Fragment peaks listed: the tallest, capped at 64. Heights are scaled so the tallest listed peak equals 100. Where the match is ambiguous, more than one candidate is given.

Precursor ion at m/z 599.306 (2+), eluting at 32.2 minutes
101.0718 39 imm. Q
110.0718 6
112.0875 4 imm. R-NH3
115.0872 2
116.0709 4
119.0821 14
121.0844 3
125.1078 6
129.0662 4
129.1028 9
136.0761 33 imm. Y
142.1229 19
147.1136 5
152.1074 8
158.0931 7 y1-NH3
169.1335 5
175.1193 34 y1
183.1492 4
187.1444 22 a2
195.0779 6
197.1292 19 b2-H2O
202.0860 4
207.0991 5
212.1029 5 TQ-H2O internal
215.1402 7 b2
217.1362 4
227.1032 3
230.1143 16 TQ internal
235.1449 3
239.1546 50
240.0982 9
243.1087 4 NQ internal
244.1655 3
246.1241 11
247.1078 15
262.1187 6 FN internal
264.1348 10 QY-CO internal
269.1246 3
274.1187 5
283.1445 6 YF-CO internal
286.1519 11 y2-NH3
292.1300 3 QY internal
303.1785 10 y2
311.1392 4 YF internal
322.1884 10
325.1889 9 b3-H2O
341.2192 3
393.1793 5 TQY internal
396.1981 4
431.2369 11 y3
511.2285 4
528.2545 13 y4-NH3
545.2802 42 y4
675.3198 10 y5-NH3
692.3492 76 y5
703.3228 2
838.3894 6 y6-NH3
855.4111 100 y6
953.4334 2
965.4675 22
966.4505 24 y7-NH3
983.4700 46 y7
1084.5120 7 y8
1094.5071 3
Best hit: LTQYFNQQR
Reliability: confident
Mods: none | Formula: C53H80N16O16 | Theoretical neutral mass: 1196.5938 Da | Backbone bonds with an ion: 8 of 8 | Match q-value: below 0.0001 | Order not fixed by the main ion series: none

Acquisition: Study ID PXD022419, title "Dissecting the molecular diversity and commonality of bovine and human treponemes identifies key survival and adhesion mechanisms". Experimental condition: material: cell pellet. The proteins had been digested by trypsin. Recorded on Q Exactive.